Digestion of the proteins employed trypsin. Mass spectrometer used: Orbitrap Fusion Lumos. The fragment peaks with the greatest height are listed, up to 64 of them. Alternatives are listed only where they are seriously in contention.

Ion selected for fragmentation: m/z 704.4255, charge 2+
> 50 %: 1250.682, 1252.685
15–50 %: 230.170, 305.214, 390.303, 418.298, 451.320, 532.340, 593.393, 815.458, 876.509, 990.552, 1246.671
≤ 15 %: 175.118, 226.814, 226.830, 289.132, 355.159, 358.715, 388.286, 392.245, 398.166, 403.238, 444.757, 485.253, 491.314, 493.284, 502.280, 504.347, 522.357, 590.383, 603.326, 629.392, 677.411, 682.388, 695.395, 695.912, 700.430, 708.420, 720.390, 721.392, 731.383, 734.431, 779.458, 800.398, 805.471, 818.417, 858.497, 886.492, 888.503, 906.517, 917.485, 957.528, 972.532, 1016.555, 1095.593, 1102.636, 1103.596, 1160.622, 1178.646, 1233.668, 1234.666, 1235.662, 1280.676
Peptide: (+304.21)-LNPADAAK(+304.21) [secure, 99%]
PTMs: a TMTpro tag on the N-terminus and a TMTpro tag on K8 | Molecular formula: C50[13C]14H108N12[15N]4O18 | Calculated mass: 1406.8379 Da | Precursor error: -1.0 ppm | Share of listed intensity explained: 45% | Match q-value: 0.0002 | Neutral mass: 1406.836 Da
Annotation:
305.214 whole tag
355.159 int PADA
390.303 a1
398.166 int NPAD
418.298 b1
451.320 y1
504.347 a2
522.357 y2
532.340 b2
593.393 y3
629.392 b3
695.912 parent-NH3++
700.430 b4
708.420 y4
779.458 y5
815.458 b5
858.497 y6-H2O
876.509 y6
886.492 b6
957.528 b7
990.552 y7
Looks chimeric with: (+304.21)-SVVSGATPVMR (2+), giving y1 175.118, b2 491.314, y4 502.280, b3 590.383, y5 603.326, b4 677.411, y7 731.383, b5 734.431, b6 805.471, y8 818.417, b7 906.517, y9 917.485, y10 1016.555, b9 1102.636